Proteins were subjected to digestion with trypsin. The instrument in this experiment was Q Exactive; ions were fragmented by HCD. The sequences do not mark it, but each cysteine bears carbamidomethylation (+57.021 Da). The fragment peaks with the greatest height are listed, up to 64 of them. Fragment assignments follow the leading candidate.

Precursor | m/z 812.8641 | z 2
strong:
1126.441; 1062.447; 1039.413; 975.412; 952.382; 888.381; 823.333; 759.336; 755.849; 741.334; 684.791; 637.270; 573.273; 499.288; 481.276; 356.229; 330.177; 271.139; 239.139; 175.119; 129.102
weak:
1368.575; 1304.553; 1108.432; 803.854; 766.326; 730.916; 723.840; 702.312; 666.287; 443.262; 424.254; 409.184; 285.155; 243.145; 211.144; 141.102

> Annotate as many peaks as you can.
175.12 = y1, 239.14 = b2-H2O, 330.18 = internal-K[+114.0429]S, 356.23 = internal-LK[+114.0429], 409.18 = y3, 443.26 = internal-LK[+114.0429]S, 481.28 = b3-H2O, 499.29 = b3, 573.27 = y6-CH4SO, 637.27 = y6, 684.79 = y12^2+, 702.31 = y7-CH4SO, 741.33 = y13^2+, 759.34 = y8-CH4SO, 803.85 = p-H2O^2+, 823.33 = y8, 888.38 = y9-CH4SO, 952.38 = y9, 975.41 = y10-CH4SO, 1039.41 = y10, 1062.45 = y11-CH4SO, 1108.43 = y11-H2O, 1126.44 = y11, 1368.58 = y12

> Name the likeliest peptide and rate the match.
[+42.0106]-TLK[+114.0429]SSEGEGGNSM[+15.9949]R
ID confidence: very high

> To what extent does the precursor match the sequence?
theoretical_mz=812.8652; error=-1.4 ppm.

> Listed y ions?
y1, y3, y6, y8, y9, y10, y11, y12 and y13.